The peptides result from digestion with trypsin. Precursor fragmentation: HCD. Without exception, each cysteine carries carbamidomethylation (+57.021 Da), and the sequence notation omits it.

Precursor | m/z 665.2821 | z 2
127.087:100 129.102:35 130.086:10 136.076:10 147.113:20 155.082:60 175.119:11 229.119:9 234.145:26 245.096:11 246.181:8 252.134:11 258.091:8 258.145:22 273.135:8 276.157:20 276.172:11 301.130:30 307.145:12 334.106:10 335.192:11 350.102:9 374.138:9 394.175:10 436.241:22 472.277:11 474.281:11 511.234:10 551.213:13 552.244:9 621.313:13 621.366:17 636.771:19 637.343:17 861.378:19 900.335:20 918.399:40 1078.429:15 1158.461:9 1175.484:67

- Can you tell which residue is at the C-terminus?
  Residue: lysine (K).

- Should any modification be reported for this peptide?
  The answer is yes: deamidation on N10.

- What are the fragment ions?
  147.113 -> y(1) +K | 276.157 -> y(2) +E | 551.213 -> y(4) +CN(deam) | 861.378 -> y(7) +PVN | 918.399 -> y(8) +G | 1078.429 -> y(9) +C | 1175.484 -> y(10) +P | 636.771 -> y(11)^2+ +P | 155.082 -> b(2) +GP | 252.134 -> b(3) +P | 129.102 -> y(1)-H2O | 130.086 -> y(1)-NH3 | 258.145 -> y(2)-H2O | 1158.461 -> y(10)-NH3 | 127.087 -> a(2) | 258.091 -> PC internal | 511.234 -> PCGPV internal

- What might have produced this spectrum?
  GPPCGPVNCN(deam)EK [very high]

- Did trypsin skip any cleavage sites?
  No, none.

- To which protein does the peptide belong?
  Proteasome activator complex subunit 1 (PSME1, Q06323), residues 98 to 109.

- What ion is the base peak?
  The signal at m/z 127.087 is annotated a(2): the first 2 residues (GP), charge 1+, minus CO.

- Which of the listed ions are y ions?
  y1, y2, y4, y7, y8, y9, y10 and y11.